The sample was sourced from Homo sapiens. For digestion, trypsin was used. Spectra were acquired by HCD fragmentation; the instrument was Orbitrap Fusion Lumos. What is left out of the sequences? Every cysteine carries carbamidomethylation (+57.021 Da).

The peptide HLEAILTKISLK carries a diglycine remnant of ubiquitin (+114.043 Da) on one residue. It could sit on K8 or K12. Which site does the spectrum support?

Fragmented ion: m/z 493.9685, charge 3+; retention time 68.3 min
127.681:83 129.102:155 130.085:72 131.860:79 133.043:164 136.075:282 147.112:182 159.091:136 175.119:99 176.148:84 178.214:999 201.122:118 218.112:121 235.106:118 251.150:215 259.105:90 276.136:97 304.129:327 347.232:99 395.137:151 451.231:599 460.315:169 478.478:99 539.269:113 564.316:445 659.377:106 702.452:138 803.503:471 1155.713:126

Placement on K8 fits y1 at 147.112, y3 at 347.232 and y4 at 460.315; placement on K12 does not. site: K8 | peptide: HLEAILTK[GG]ISLK.

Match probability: 0.99
Marked peaks: 129.10 y1-H2O | 130.09 y1-NH3 | 147.11 y1 | 251.15 b2 | 347.23 y3 | 451.23 b4 | 460.32 y4 | 564.32 b5 | 702.45 y5 | 803.50 y6